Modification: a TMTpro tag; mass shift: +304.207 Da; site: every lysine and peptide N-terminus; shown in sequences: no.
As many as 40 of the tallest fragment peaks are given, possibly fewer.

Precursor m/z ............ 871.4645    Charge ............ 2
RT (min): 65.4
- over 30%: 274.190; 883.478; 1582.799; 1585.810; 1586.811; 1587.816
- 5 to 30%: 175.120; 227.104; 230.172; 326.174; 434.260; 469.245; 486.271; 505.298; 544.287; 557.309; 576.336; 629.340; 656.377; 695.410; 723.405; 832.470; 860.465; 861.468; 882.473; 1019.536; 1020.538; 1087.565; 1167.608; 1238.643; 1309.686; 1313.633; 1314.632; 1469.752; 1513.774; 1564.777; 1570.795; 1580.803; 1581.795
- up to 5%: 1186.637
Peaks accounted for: 175.120 y_1 | 227.104 int(PE) | 274.190 y_2 | 326.174 int(PEV) | 434.260 b_1 | 469.245 y_4-NH3 | 486.271 y_4 | 505.298 b_2 | 557.309 y_5 | 576.336 b_3 | 656.377 y_6 | 695.410 a_4 | 723.405 b_4 | 832.470 a_5 | 860.465 b_5 | 861.468 b_5 M+1 | 882.473 y_8 | 1019.536 y_9
Likeliest peptide: EAAFHPEVAPDVR 90%
PTMs: only the fixed ones
Chemical formula: C72[13C]7H121N19[15N]2O23
Calculated monoisotopic mass: 1740.9120 Da
Precursor error: +1.4 ppm
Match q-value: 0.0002
Source protein: Talin-1 (Tln1, P26039)
Protein positions: 2221-2233
Order not fixed by the main ion series: P6-E7, P10-D11

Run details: This one is from Mus musculus. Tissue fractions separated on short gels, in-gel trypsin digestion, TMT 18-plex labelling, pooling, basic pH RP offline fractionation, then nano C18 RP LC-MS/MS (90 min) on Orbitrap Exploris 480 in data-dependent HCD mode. Sample details: run type: fraction series; material: cerebellum; fraction: 42. Proteolysis was carried out with trypsin. Peptides were fragmented with HCD and the spectra were recorded on Orbitrap Exploris 480.